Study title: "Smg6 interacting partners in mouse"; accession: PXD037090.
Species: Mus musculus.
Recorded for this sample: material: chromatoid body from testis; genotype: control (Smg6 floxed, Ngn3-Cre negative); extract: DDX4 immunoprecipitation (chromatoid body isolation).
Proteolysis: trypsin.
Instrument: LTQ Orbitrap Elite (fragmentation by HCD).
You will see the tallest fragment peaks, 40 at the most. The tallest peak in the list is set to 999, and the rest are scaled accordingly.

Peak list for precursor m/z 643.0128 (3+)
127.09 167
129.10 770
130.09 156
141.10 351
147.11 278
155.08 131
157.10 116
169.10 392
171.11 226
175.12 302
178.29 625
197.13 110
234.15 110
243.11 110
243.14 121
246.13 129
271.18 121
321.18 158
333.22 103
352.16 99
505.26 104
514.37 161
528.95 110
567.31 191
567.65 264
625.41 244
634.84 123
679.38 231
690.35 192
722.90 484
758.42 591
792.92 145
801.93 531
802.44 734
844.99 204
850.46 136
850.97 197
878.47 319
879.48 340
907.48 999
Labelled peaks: y1 +K 147.11 | y2 +S 234.15 | y3 +S 321.18 | y7 690.35 | y13^2 679.38 | y14^2 +S 722.90 | y15^2 +A 758.42 | y16^2 +S 801.93 | y17^2 +P 850.46 | y17^3 567.31 | y19^2 +GG 907.48 | b2 +LG 171.11 | y1-H2O 129.10 | y1-NH3 130.09 | y16-H2O^2 792.92 | int(GP-CO) 127.09 | int(GP) 155.08 | y17^3 isotope 567.65 | y16^2 isotope 802.44 | y17^2 isotope 850.97
Rank 1: LGGPSASLRPLTSPSANSSK [0.99]
Modified residues: none
Error: -0.3 ppm
Taxon: Mus musculus
Measured neutral mass: 1926.017 Da
Order not fixed by the main ion series: L8-S13, P14-N17